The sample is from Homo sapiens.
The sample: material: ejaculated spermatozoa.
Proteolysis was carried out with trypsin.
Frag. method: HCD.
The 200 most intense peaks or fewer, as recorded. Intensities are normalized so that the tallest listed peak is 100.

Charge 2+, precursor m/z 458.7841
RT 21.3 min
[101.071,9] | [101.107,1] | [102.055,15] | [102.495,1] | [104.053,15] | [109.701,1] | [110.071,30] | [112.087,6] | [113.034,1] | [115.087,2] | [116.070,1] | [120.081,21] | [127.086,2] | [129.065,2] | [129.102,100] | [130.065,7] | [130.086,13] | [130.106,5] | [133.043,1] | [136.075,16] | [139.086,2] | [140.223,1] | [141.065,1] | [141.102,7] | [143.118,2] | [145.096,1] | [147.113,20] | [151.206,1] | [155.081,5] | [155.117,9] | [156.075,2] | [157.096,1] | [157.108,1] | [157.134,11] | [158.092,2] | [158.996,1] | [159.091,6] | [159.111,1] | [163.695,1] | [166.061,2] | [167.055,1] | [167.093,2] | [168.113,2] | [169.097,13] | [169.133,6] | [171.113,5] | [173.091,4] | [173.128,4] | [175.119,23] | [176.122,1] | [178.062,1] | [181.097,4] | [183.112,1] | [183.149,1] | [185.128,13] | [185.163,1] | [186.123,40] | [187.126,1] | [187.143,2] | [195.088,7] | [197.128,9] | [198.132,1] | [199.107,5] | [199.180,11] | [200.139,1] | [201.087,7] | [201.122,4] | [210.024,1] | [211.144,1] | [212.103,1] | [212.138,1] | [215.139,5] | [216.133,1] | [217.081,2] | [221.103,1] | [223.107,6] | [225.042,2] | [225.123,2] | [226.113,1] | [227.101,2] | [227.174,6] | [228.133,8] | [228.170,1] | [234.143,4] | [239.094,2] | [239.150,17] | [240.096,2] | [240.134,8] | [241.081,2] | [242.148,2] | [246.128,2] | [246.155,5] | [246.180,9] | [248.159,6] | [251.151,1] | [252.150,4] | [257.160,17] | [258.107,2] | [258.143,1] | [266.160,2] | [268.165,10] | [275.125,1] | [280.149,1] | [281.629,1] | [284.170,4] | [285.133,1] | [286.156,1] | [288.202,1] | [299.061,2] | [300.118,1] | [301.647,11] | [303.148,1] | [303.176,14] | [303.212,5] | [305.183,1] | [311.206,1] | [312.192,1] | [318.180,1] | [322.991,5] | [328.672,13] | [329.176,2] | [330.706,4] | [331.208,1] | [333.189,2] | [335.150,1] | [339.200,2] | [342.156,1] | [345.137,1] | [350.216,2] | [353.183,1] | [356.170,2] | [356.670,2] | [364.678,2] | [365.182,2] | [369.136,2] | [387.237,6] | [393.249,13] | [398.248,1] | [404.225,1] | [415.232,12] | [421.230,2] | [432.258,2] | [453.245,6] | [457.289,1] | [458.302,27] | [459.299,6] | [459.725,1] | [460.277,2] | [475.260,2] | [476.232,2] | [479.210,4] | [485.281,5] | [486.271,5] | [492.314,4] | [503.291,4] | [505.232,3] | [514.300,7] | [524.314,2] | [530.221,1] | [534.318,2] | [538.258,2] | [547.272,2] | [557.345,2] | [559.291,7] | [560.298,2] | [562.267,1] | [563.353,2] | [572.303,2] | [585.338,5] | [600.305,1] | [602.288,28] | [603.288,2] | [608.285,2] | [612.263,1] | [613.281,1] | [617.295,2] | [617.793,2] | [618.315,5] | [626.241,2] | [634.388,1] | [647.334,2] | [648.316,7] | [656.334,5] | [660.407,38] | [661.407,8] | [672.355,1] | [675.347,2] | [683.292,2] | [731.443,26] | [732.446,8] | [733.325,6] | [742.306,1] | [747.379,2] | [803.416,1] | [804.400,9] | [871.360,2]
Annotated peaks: 147.113 -> y1, 246.180 -> y2, 393.249 -> y3, 492.314 -> y4, 563.353 -> y5, 660.407 -> y6, 330.706 -> y6²⁺, 731.443 -> y7, 186.123 -> b2, 257.160 -> b3, 524.314 -> b6, 129.102 -> y1-H2O, 130.086 -> y1-NH3, 228.170 -> y2-H2O, 168.113 -> b2-H2O, 169.097 -> b2-NH3, 239.150 -> b3-H2O, 240.134 -> b3-NH3, 268.165 -> internal PAV, 318.180 -> internal AVF, 339.200 -> internal APAV, 415.232 -> internal PAVF, 514.300 -> internal PAVFV, 101.107 -> imm K, 120.081 -> imm F, 130.106 -> y1-H2O isotope, 187.126 -> b2 isotope, 331.208 -> y6²⁺ isotope, 661.407 -> y6 isotope, 732.446 -> y7 isotope
Ranking: {"GKAPAVFVK": "99%"}
Modifications: none
Elemental formula: C44H73N11O10
Theoretical neutral mass: 915.5542 Da
Precursor mass error: -0.6 ppm
Share of listed intensity explained: 39%
Cleavages seen: 7 of 8
Species: Homo sapiens
Order not shown by the fragments: G1-K2